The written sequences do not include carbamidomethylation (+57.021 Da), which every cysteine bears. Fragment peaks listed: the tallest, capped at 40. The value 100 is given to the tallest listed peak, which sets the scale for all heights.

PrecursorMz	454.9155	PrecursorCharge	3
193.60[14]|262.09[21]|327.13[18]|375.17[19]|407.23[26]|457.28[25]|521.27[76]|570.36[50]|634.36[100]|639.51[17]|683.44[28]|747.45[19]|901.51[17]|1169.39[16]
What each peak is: 407.23 -> y3+ +M(ox)LK | 521.27 -> y4+ +N | 634.36 -> y5+ +L | 747.45 -> y6+ +L | 457.28 -> y4-CH4SO+ | 570.36 -> y5-CH4SO+ | 901.51 -> y8-H2O+ | 262.09 -> NM(ox) internal | 375.17 -> LNM(ox) internal
Sequence: VGASEATLLNM(ox)LK (probable)
Chemical formula: C58H103N15O20S
Error: +1.6 ppm
Matched intensity: 79%
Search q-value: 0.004

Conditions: Organisms in this study: Ramazzottius varieornatus and Hypsibius exemplaris. Conditions of this sample: material: storage cells; treatment: starved 48 h. The digesting enzyme was trypsin. The instrument in this experiment was Orbitrap Exploris 480; ions were fragmented by HCD.